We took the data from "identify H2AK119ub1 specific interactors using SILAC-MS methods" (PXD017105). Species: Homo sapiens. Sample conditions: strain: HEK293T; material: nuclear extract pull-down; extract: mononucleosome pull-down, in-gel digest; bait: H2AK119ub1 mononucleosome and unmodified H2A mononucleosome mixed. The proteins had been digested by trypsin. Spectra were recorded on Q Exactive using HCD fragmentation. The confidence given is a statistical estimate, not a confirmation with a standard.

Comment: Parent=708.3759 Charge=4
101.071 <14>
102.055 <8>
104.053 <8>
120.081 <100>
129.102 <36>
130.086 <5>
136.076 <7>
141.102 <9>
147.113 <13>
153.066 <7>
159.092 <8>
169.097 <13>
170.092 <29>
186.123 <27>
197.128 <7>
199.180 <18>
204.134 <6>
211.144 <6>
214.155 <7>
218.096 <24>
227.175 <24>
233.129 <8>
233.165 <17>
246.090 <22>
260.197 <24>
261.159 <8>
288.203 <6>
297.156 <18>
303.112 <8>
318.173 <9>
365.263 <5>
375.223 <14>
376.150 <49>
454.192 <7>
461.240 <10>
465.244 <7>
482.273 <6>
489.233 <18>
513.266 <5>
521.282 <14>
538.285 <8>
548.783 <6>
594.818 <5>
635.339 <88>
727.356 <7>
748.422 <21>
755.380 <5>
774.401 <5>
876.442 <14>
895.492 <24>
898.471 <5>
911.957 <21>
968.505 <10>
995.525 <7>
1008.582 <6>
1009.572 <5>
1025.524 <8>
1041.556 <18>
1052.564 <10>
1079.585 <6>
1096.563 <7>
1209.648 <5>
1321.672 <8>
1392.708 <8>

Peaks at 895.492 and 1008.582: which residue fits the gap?
Gap of 113.090 observed, consistent with residue mass 113.084 for leucine or isoleucine (L/I).

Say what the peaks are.
Q immonium at 101.071 | E immonium at 102.055 | M immonium at 104.053 | F immonium at 120.081 | y1-H2O at 129.102 | y1-NH3 at 130.086 | Y immonium at 136.076 | int(PA-CO) at 141.102 | y1 at 147.113 | int(PA) at 169.097 | int(GK) at 186.123 | int(LP) at 211.144 | a2 at 218.096 | int(LF-CO) at 233.165 | b2 at 246.090 | y2 at 260.197 | int(LF) at 261.159 | int(PAQ) at 297.156 | b3 at 303.112 | y5 2+ at 318.173 | y3 at 375.223 | int(PYD) at 376.150 | int(EALF) at 461.240 | int(PAQPA) at 465.244 | int(LPYD) at 489.233 | y4 at 538.285 | y5 at 635.339 | b7 at 727.356 | y6 at 748.422 | b14 2+ at 755.380 | b16 2+ at 876.442 | y7 at 895.492 | b17 2+ at 911.957 | b18 2+ at 968.505 | y17-NH3 2+ at 995.525 | y8 at 1008.582 | y18 2+ at 1052.564

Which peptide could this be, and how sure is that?
NMGKPAQPALSREELEALFLPYDLK (99%)